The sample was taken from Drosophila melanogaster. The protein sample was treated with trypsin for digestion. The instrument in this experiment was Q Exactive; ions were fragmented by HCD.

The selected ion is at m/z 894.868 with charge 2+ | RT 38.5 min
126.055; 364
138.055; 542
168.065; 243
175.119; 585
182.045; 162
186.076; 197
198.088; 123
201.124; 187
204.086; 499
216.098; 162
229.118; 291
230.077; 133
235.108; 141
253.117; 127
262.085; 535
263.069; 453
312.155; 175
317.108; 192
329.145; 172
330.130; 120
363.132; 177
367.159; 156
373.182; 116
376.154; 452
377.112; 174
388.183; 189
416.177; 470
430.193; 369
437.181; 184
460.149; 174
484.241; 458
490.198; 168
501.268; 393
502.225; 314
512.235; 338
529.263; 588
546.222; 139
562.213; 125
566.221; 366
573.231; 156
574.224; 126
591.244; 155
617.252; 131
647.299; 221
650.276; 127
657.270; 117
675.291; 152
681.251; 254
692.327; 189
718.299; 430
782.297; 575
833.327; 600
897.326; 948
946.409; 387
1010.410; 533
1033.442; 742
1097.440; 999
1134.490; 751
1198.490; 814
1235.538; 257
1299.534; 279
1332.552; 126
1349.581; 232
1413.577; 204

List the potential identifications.
1. LDM(ox)NTTSLDTDEM(ox)DR, 0.99

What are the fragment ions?
175.119 [y1 +R], 437.181 [y3 +M(ox)D], 566.221 [y4 +E], 681.251 [y5 +D], 782.297 [y6 +T], 897.326 [y7 +D], 1010.410 [y8 +L], 1097.440 [y9 +S], 1198.490 [y10 +T], 1299.534 [y11 +T], 650.276 [y11++], 1413.577 [y12 +N], 229.118 [b2 +LD], 376.154 [b3 +M(ox)], 490.198 [b4 +N], 591.244 [b5 +T], 373.182 [y3-CH4SO], 502.225 [y4-CH4SO], 617.252 [y5-CH4SO], 718.299 [y6-CH4SO], 833.327 [y7-CH4SO], 946.409 [y8-CH4SO], 1033.442 [y9-CH4SO], 1134.490 [y10-CH4SO], 1235.538 [y11-CH4SO], 1349.581 [y12-CH4SO], 312.155 [b3-CH4SO], 573.231 [b5-H2O], 201.124 [a2], 363.132 [int M(ox)NT], 377.112 [int DM(ox)N]

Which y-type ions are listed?
y1, y3, y4, y5, y6, y7, y8, y9, y10, y11 and y12.

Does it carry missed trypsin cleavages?
Missed sites: 0.

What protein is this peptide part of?
Caper, isoform A (Caper, Q9VM49), residues 415 to 429.